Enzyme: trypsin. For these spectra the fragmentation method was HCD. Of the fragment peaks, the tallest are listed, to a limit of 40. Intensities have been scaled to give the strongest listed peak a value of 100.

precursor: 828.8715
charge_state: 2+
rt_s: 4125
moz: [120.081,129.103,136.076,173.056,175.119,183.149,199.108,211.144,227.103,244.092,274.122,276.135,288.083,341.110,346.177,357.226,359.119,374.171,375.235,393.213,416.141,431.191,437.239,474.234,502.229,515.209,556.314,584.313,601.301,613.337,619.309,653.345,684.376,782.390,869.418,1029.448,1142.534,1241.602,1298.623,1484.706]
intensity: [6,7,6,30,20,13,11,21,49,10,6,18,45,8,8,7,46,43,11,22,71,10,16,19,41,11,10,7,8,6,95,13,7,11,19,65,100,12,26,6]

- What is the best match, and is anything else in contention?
  [Carbamyl]-EDAGVIC[Carbamidomethyl]SEFMSLR
Chance of being right: 0.99

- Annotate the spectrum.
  {"175.119": "y1", "375.235": "y3", "653.345": "y5", "782.390": "y6", "869.418": "y7", "1029.448": "y8", "1142.534": "y9", "1241.602": "y10", "1298.623": "y11", "173.056": "b1", "288.083": "b2", "359.119": "b3", "416.141": "b4", "515.209": "b5", "357.226": "y3-H2O", "341.110": "b3-H2O", "244.092": "int(DAG)", "274.122": "int(IC[Carbamidomethyl])", "120.081": "F immonium"}